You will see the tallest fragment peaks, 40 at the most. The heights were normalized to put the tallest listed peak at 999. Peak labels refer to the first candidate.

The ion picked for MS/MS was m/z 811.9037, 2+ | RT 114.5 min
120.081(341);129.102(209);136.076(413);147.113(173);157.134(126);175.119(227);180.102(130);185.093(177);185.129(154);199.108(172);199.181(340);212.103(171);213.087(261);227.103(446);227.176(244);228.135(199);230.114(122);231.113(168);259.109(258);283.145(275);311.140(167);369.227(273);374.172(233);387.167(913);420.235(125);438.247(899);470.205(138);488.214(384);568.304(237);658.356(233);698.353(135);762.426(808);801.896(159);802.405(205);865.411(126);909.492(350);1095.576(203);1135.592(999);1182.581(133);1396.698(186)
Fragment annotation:
mz,ion
120.081,F immonium
129.102,y1-H2O
147.113,y1
199.108,int. TP
212.103,int. PN
227.103,int. PE
228.135,int. NL
230.114,int. QT
231.113,a2
259.109,b2
374.172,int. PEF
387.167,b3
420.235,y4-H2O
438.247,y4
470.205,b4-H2O
488.214,b4
568.304,y10++
698.353,int. PEFPNL
762.426,y7
909.492,y8
1135.592,y10
Top hit: (-17.03)-QFQTPEFPNLPGHK
Certainty: 99%
Modified residues: cyclisation to pyroglutamate on the N-terminus
Theoretical neutral mass: 1621.7889 Da
Error: +2.4 ppm
Bond coverage: 7 of 13
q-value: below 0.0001
Measured neutral mass: 1621.793 Da
Order not shown by the fragments: Q1-F2, P5-E6, P8-L10, P11-H13

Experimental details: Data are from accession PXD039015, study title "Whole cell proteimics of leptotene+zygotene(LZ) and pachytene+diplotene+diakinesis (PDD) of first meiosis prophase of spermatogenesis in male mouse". Organism(s): Mus musculus. Digestion: trypsin. Spectra were recorded on Q Exactive Plus using HCD fragmentation.